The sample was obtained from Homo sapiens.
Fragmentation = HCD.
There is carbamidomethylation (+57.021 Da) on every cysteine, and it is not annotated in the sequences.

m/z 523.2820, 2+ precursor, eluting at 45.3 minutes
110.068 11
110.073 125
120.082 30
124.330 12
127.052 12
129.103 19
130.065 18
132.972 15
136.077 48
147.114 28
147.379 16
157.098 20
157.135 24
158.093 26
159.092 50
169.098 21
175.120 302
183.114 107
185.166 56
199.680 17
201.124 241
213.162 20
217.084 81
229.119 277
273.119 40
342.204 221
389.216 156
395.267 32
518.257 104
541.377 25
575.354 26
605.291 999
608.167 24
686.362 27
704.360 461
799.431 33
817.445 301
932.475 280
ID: LDLVSEVDR
Assignment confidence: secure, 99%
PTMs: none | Formula: C44H76N12O17 | Matched intensity: 84% | Backbone bonds with an ion: 7 of 8 | Source protein: U6 snRNA phosphodiesterase 1 (USB1, Q9BQ65) | Location: 183-191 | Organism: Homo sapiens | Measured neutral mass: 1044.549 Da | Order not fixed by the main ion series: V7-D8
Fragment annotation: y1+ +R at 175.12 | y3+ +VD at 389.22 | y4+ +E at 518.26 | y5+ +S at 605.29 | y6+ +V at 704.36 | y7+ +L at 817.45 | y8+ +D at 932.48 | b2+ +LD at 229.12 | b3+ +L at 342.20 | y1-NH3+ at 158.09 | y2-NH3+ at 273.12 | y7-H2O+ at 799.43 | a2+ at 201.12 | LV-CO internal at 185.17 | LV internal at 213.16 | SE internal at 217.08